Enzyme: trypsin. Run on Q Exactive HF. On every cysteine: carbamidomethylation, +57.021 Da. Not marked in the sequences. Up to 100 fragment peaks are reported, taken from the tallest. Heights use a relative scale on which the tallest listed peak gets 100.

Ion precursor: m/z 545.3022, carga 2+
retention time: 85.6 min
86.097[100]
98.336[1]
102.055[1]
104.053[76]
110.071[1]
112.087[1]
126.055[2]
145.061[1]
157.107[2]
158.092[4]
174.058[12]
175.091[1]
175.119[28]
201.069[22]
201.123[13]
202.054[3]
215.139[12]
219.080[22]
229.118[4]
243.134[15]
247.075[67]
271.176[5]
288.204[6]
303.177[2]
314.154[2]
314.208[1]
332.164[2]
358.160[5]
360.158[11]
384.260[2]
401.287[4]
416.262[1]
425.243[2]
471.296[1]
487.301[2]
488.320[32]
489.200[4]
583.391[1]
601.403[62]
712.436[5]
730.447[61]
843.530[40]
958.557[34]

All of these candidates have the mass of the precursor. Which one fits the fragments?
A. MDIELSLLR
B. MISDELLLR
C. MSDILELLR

Option A, MDIELSLLR.

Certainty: 99%
Fragment matches:
175.119  y1
288.204  y2
401.287  y3
488.320  y4
601.403  y5
730.447  y6
843.530  y7
958.557  y8
247.075  b2
360.158  b3
489.200  b4
157.107  y1-H2O
158.092  y1-NH3
271.176  y2-NH3
384.260  y3-NH3
471.296  y4-NH3
583.391  y5-H2O
712.436  y6-H2O
219.080  a2
332.164  a3
201.123  int LS
215.139  int IE-CO
229.118  int DI
243.134  int IE
314.208  int LSL
358.160  int DIE
86.097  Imm-L/I
102.055  Imm-E
104.053  Imm-M
112.087  Imm-R-NH3